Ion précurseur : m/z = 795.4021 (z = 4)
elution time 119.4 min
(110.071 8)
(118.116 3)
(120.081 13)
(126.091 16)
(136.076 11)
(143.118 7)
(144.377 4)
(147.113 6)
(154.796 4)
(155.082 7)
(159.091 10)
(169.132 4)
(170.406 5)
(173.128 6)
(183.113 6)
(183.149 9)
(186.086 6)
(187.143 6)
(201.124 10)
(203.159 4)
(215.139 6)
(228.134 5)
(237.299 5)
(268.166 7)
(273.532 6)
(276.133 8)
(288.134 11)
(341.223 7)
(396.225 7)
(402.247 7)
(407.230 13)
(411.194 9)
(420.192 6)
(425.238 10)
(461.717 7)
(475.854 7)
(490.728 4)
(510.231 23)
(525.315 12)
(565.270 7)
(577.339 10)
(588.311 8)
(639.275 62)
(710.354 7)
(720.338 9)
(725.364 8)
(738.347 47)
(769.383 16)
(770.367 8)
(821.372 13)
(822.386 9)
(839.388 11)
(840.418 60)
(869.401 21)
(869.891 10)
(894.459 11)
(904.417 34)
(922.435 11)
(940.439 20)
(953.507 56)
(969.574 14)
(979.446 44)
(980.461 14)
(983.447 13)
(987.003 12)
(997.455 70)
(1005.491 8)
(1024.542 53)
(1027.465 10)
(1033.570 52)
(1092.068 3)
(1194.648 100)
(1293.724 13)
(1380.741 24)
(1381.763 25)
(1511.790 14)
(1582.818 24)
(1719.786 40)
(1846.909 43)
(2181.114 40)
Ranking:
  HTDGVEVTTGPLGQGFAMSVGLALAEDHLAGK: almost certain
Modified residues: none
Monoisotopic mass: 3177.5765 Da
Error: +0.9 ppm
Share of listed intensity explained: 58%
Backbone bonds with an ion: 17 of 31
Protein match: Transketolase (tkt, P66962)
Position in protein: 106-137
Measured neutral mass: 3177.579 Da
Residues the ladder does not order: H1-V5, P11-F16, G21-L22, E26-D27, H28-G31
Peak identities:
110.07 → imm(H)
120.08 → imm(F)
147.11 → y_1
155.08 → GP internal
173.13 → VT-28 internal
183.11 → VT-18 internal
186.09 → GQ internal
201.12 → VT internal
268.17 → GPL internal
276.13 → GFA internal
396.23 → PLGQ internal
411.19 → b_8-18^2
420.19 → b_8^2
461.72 → b_9-18^2
510.23 → b_5
525.32 → y_5
639.28 → b_6
720.34 → b_7-18
738.35 → b_7
769.38 → y_7
821.37 → b_8-18
839.39 → b_8
840.42 → y_8
922.44 → b_9-18
940.44 → b_9
953.51 → y_9
979.45 → b_10-18
997.46 → b_10
1024.54 → y_10
1194.65 → y_12
1293.72 → y_13
1380.74 → y_14
1511.79 → y_15
1582.82 → y_16

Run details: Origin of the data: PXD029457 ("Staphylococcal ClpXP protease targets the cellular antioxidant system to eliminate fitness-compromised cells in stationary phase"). Sample: Staphylococcus aureus. Digestion was done with trypsin. Instrument = Orbitrap Fusion Lumos.